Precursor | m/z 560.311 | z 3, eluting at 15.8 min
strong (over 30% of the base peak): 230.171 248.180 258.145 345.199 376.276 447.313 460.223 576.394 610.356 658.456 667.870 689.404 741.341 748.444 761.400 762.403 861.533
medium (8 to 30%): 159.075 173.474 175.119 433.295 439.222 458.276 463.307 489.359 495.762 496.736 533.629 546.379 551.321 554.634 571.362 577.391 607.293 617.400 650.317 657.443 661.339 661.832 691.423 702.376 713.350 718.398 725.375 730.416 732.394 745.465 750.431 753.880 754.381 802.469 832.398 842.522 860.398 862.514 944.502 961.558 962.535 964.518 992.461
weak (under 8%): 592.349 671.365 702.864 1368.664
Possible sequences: {"(tmt)-N(deam)DFNRLPESK(tmt)": "99%"}
Modified residues: a TMT 6/10/11-plex tag on the N-terminus, deamidation on N1 and a TMT 6/10/11-plex tag on K10 | Elemental formula: C68[13C]8H121N17[15N]2O23 | Calculated monoisotopic mass: 1677.9092 Da | Explained intensity: 33% | Cleavages seen: 8 of 9 | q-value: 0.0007 | Organism: Chlamydomonas reinhardtii | Neutral mass: 1677.911 Da | Order taken from the database: N4-R5
Interpreted peaks: 376.276 y1; 463.307 y2; 592.349 y3; 689.404 y4; 610.356 y8++; 667.870 y9++; 345.199 b1; 460.223 b2; 607.293 b3; 439.222 b5++; 495.762 b6++; 860.398 b5-NH3; 554.634 p-NH3+++; 230.171 intact tag

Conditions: In terms of species, the sample is from Chlamydomonas reinhardtii. Recorded for this sample: material: extracellular vesicles from culture medium. The peptides come from proteins digested with trypsin. Instrument: Orbitrap Fusion (fragmentation by HCD).